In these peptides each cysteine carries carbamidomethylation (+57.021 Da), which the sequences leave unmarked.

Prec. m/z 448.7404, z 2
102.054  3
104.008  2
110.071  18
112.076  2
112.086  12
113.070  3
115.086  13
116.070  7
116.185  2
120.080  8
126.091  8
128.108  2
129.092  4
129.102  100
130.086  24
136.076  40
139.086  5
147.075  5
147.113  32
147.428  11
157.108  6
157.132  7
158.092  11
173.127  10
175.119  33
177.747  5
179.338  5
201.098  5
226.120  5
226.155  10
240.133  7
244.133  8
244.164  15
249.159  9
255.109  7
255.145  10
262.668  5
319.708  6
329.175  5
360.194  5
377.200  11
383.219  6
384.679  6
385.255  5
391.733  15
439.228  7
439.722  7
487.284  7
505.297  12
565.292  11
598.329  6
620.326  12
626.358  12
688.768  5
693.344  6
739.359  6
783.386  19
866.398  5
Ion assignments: y1 +K = 147.11, y3 +TE = 377.20, y4 +K = 505.30, y5 +D = 620.33, y6 +Y = 783.39, y1-H2O = 129.10, y1-NH3 = 130.09, y4-H2O = 487.28, a2 = 249.16, immonium E = 102.05, immonium Y = 136.08
Leading candidate: IYDKTEK
P(correct): 0.99
Modifications: none
Theoretical neutral mass: 895.4651 Da
Bonds covered: 5 of 6
Measured neutral mass: 895.466 Da

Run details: Recorded for this sample: run type: standard. Fragmentation type: HCD. Material: synthetic peptides.